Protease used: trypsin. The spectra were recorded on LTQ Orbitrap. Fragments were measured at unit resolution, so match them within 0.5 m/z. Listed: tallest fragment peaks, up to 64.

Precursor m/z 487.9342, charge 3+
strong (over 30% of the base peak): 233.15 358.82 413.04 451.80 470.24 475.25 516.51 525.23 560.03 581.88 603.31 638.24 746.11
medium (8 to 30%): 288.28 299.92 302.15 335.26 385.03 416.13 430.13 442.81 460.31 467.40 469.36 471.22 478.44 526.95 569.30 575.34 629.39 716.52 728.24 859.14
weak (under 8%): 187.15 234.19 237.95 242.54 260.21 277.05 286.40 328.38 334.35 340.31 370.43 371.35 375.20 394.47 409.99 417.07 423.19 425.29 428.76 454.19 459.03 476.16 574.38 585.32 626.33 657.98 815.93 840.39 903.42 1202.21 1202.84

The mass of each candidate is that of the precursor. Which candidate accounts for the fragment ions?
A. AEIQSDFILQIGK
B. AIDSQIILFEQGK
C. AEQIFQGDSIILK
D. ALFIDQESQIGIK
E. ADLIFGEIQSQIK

Chosen: E (ADLIFGEIQSQIK). Series b and y, matched ions: 3 for A, 2 for B, 3 for C, 5 for D and 19 for E.

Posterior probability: 0.99
Fragment annotation: 237.95 y(4)^2, 299.92 b(3), 302.15 y(5)^2, 358.82 y(6)^2, 385.03 a(4), 413.04 b(4), 423.19 y(7)^2, 430.13 b(8)^2, 442.81 y(8)-H2O^2, 451.80 y(8)^2, 475.25 y(4), 476.16 y(4) iso1, 525.23 y(9)^2, 560.03 b(5), 581.88 y(10)^2, 603.31 y(5), 629.39 y(11)-H2O^2, 638.24 y(11)^2, 728.24 b(7)-H2O, 746.11 b(7), 859.14 b(8), 1202.21 b(11)